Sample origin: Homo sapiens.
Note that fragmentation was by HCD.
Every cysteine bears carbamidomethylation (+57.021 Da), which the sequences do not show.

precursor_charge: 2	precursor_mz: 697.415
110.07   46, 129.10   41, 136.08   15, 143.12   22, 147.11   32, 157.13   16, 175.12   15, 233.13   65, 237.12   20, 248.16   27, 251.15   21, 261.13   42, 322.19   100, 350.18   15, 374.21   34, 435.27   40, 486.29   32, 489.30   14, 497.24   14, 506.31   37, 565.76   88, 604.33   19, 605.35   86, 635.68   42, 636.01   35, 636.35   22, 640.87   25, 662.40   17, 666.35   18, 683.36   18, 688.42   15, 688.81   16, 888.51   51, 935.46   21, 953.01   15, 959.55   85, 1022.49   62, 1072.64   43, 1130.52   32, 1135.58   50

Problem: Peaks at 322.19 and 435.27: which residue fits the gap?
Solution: For a gap of 113.08, the match is leucine or isoleucine (L/I), with residue mass 113.08.

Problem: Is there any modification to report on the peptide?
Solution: No.

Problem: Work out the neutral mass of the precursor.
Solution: Using (m/z − 1.00728) × 2, the mass is 1392.815 Da.

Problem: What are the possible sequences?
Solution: IAHLAGVKDQLTK, 99%

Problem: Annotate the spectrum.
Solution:
110.07,imm(H)
129.10,y1-H2O
147.11,y1
157.13,a2
248.16,y2
251.15,int. HL
322.19,b3
435.27,b4
489.30,y4
506.31,b5
604.33,y5
605.35,y11(2+)
640.87,y12(2+)
662.40,b7
888.51,y8
959.55,y9
1072.64,y10

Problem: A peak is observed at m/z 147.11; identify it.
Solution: For m/z 147.11, the assignment is y1: the last residue (K), charge 1+.